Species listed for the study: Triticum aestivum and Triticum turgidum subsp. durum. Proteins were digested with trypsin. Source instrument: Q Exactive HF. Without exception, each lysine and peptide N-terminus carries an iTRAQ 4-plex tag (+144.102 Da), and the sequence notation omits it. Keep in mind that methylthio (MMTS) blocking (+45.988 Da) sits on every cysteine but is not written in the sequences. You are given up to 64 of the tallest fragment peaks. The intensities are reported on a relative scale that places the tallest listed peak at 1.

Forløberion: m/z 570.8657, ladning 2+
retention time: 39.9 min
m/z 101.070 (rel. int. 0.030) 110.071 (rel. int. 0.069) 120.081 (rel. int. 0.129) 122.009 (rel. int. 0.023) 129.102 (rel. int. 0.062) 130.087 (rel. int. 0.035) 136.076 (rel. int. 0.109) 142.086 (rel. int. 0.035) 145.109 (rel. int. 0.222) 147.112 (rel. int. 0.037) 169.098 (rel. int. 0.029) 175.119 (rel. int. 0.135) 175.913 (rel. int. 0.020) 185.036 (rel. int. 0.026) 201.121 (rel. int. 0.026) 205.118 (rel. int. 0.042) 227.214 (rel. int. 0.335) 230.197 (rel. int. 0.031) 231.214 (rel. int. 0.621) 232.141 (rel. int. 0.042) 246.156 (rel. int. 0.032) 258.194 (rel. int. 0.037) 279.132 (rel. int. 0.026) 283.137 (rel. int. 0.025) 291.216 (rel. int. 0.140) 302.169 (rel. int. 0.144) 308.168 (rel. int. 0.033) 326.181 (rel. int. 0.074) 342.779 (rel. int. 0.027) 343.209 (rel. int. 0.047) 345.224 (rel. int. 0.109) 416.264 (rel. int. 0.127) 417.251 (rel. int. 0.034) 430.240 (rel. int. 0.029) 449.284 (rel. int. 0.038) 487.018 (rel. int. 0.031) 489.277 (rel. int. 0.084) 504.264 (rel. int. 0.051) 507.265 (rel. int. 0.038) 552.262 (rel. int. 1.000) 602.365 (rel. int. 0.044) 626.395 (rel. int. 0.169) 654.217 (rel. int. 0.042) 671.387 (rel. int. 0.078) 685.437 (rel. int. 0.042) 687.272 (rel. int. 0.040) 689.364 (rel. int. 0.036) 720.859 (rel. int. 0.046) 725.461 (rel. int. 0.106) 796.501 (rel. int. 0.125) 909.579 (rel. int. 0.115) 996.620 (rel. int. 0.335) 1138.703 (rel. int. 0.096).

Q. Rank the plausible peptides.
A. SLAVGIIPAR
Conf.: high, 99%

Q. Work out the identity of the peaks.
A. {"y1": 175.12, "y2": 246.16, "y3": 343.21, "y6": 626.40, "y7": 725.46, "y8": 796.50, "y9": 909.58, "b1": 232.14, "b2": 345.22, "b3": 416.26, "b6": 685.44, "y3-17": 326.18, "whole tag": 145.11}

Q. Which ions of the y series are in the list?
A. y1, y2, y3, y6, y7, y8 and y9.

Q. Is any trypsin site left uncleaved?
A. None.

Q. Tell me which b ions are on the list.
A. b1, b2, b3 and b6.

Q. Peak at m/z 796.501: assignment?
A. m/z 796.501 is assigned as y8, that is, the last 8 residues (AVGIIPAR), charge 1+.